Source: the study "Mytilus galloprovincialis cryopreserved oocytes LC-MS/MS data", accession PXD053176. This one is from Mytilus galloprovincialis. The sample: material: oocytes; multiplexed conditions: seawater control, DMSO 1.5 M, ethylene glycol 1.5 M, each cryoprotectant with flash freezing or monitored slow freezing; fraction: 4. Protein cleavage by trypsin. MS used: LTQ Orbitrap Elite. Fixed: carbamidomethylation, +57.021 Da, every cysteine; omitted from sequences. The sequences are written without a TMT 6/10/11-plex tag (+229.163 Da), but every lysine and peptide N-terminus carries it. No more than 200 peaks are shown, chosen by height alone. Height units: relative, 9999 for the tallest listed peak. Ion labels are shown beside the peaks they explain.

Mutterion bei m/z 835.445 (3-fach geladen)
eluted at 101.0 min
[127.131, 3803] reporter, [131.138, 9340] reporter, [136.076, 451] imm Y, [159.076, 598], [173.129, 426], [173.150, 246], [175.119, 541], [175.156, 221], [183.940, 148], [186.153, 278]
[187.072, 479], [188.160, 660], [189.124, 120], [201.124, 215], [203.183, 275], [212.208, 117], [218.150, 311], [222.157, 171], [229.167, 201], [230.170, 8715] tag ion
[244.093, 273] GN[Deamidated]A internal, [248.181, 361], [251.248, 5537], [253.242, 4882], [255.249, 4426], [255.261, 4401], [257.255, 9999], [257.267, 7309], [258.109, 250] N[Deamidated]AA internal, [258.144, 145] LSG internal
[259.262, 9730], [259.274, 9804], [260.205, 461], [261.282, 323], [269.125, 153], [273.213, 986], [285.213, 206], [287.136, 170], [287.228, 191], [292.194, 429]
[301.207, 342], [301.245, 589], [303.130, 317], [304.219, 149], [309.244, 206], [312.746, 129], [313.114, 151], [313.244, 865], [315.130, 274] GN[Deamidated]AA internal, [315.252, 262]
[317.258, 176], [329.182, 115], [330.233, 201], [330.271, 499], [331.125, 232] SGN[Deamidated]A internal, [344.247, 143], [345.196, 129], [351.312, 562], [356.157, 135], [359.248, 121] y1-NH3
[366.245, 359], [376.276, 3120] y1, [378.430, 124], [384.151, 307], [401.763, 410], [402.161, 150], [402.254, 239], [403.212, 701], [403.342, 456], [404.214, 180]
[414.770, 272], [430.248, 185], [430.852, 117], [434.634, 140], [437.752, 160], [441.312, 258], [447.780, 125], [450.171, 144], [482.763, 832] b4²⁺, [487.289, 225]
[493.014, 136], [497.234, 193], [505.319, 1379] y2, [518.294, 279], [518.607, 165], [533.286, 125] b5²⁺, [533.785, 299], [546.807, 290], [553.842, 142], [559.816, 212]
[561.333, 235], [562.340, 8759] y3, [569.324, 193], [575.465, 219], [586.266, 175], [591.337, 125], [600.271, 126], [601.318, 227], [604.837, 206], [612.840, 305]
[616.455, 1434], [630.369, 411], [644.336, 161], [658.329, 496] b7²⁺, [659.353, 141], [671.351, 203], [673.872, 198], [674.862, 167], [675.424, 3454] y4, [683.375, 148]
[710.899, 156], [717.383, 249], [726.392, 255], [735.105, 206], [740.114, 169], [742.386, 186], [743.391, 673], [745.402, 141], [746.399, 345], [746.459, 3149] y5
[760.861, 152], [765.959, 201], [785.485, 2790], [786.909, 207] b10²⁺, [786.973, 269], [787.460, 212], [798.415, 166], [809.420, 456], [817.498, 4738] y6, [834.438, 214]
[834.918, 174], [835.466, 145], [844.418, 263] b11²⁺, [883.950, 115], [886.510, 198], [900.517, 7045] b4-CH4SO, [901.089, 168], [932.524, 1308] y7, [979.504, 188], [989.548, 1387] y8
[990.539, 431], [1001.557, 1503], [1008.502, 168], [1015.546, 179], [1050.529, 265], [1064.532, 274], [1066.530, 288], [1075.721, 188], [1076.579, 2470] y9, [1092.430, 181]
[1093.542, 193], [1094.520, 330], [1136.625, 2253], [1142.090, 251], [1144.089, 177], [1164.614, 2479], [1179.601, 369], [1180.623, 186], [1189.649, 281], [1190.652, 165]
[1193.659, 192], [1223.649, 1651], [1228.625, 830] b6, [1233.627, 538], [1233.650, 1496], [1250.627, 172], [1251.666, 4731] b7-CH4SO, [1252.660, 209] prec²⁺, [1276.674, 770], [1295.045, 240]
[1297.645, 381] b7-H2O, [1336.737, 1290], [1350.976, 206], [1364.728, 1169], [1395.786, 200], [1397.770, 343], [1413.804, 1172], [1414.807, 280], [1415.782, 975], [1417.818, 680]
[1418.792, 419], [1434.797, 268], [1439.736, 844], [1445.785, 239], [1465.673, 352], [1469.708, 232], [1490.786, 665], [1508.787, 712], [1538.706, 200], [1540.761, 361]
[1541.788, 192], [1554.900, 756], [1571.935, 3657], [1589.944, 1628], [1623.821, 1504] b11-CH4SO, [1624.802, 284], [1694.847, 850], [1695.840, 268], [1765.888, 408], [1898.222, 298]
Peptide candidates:
#1 M[Oxidation]KDDTYSLSGN[Deamidated]AAIGEK - 99%
Mods: oxidation on M1 and deamidation on N11 | Monoisotopic mass: 2503.3085 Da | Species: Mytilus galloprovincialis | Stretches of unproven order: M1-D4